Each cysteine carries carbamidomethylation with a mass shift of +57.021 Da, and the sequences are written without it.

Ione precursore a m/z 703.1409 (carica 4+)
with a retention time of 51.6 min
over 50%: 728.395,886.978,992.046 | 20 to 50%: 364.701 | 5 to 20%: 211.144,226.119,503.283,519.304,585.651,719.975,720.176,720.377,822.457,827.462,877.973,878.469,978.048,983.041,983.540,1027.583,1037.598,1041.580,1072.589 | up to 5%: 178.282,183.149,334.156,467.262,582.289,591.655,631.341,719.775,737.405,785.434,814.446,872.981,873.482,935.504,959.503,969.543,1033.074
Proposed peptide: QIEAFRSRLIQMLGEPLVPQLQDK
Match probability: 90%
Other candidates: none
Calculated monoisotopic mass: 2808.5320 Da | Matched intensity: 81% | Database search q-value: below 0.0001 | Protein: SUMO-interacting motif-containing protein 1 (SIMC1, Q8NDZ2) | Position in protein: 821-844 | Neutral mass: 2808.534 Da
Peaks accounted for: int PL-CO = 183.149 | int PL = 211.144 | int PQ = 226.119 | y6++ = 364.701 | int PQLQ = 467.262 | y4 = 503.283 | y9++ = 519.304 | int PQLQD = 582.289 | b15+++ = 591.655 | y5 = 631.341 | y6 = 728.395 | b12++ = 737.405 | b13-NH3++ = 785.434 | b14++ = 822.457 | y7 = 827.462 | b15-H2O++ = 877.973 | b15-NH3++ = 878.469 | b15++ = 886.978 | b16++ = 935.504 | b17-H2O++ = 983.041 | b17-NH3++ = 983.540 | b17++ = 992.046 | y18++ = 1033.074 | y9 = 1037.598 | b18++ = 1041.580

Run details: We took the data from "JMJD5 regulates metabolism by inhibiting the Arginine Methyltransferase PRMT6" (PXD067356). Species in the dataset: Homo sapiens and Mus musculus. Proteins were digested with trypsin. Data were collected with HCD fragmentation on Orbitrap Fusion Lumos.